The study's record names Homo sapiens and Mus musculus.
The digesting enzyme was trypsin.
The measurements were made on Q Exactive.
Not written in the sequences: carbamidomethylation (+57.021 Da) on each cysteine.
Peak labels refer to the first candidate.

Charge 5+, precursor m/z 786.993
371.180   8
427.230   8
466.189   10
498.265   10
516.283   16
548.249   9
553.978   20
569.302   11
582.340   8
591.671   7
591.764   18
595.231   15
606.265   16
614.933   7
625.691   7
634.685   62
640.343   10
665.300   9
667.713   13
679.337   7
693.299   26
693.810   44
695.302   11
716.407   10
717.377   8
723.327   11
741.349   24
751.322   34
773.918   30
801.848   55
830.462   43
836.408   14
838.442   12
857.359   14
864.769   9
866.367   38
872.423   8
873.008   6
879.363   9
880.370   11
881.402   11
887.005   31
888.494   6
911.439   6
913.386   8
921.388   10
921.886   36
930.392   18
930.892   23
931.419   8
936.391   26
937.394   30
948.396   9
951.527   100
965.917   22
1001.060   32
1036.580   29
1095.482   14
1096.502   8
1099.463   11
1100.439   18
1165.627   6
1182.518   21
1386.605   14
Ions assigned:
466.189 → y3 +MCR
595.231 → y4 +E
723.327 → y5 +K
836.408 → y6 +L
1095.482 → y9 +GSD
548.249 → y9 2+
1182.518 → y10 +S
591.764 → y10 2+
665.300 → y11 2+ +F
1386.605 → y12 +G
693.810 → y12 2+
751.322 → y13 2+ +D
801.848 → y14 2+ +T
866.367 → y15 2+ +E
930.392 → y16 2+ +Q
965.917 → y17 2+ +A
716.407 → b12 2+
773.918 → b13 2+ +D
516.283 → b13 3+
830.462 → b14 2+ +L
553.978 → b14 3+
887.005 → b15 2+ +L
591.671 → b15 3+
951.527 → b16 2+ +E
634.685 → b16 3+
1001.060 → b17 2+ +V
667.713 → b17 3+
1036.580 → b18 2+ +A
857.359 → y15-H2O 2+
921.388 → y16-H2O 2+
921.886 → y16-NH3 2+
930.892 → y16 2+ isotope
Best candidate: LILKNENVDRHVDLLEVAQETDGFSGSDLKEMCR 99%
Elemental formula: C166H272N48O58S2
Theoretical neutral mass: 3929.9252 Da
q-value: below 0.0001
Observed mass: 3929.929 Da
Further peaks fit a co-eluting peptide: LTESPCALVASQYGWSGNMER (3+), giving y5 606.265, y6 693.299, b8 872.423, y9 1099.463